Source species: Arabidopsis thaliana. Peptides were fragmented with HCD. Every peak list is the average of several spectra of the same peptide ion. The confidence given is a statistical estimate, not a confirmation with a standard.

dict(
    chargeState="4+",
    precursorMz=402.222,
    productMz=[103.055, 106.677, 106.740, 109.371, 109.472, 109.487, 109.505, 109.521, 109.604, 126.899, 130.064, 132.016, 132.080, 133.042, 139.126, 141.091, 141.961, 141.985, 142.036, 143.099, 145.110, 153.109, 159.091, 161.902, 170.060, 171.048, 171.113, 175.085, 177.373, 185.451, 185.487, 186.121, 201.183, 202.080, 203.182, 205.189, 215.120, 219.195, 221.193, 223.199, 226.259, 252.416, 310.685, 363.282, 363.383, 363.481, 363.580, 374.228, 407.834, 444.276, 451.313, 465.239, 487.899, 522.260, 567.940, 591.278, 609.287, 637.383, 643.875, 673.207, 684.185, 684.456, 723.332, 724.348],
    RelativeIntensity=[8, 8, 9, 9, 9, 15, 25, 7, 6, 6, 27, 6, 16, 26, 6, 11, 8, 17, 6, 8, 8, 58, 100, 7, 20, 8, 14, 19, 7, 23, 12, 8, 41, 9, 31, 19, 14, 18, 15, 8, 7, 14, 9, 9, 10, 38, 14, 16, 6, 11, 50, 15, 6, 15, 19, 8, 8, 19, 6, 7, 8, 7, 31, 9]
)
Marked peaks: 159.091: imm. W; 451.313: y1; 723.332: b4; 133.042: imm. C(cam); 637.383: y2; 465.239: b1; 522.260: b2; 724.348: b4 13C; 310.685: y2-NH3++; 609.287: b3; 591.278: b3-H2O
Candidates, best first:
* (+304.21)-C(+57.02)GSNVFWK(+304.21)	0.99
Share of listed intensity explained: 29%